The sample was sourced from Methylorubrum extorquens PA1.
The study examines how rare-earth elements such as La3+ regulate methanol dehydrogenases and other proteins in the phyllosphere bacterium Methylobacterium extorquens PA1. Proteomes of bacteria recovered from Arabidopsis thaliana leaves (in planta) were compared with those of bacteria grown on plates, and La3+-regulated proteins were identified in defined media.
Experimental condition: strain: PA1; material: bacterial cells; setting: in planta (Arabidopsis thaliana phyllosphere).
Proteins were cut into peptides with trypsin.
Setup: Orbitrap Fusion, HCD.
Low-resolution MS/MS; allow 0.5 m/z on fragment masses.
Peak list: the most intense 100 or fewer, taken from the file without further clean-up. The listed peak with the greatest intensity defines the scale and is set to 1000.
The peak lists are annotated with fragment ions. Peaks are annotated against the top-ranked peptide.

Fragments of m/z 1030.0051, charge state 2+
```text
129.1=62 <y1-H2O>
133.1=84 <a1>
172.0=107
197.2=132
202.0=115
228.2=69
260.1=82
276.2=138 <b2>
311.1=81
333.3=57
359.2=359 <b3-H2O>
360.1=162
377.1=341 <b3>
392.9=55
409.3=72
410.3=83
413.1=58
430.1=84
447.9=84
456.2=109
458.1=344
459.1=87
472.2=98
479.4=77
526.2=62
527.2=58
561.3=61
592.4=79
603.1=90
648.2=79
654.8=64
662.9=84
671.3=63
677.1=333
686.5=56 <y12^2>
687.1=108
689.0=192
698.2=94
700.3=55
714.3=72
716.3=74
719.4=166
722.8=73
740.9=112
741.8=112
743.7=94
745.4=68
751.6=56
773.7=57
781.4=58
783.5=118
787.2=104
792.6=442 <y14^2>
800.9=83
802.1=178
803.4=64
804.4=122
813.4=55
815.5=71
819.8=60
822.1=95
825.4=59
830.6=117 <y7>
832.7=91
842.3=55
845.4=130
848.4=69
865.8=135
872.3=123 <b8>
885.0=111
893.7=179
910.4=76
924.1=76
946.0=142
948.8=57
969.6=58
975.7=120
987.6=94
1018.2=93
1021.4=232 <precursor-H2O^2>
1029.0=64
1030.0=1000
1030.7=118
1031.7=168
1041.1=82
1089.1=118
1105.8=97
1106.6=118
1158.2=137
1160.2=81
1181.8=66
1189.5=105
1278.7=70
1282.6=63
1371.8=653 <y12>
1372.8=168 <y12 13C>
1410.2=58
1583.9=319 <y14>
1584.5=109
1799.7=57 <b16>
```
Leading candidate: C[Carbamidomethyl]DTVPDPSIEDSRDVIIK (0.99)
PTMs: carbamidomethylation on C1 | Precursor mass error: +0.8 ppm | Matched intensity: 25% | Bond coverage: 7 of 17 | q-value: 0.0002 | Stretches of unproven order: C1-D2, P5-D6, P7-S8, I9-D11, S12-I16, I17-K18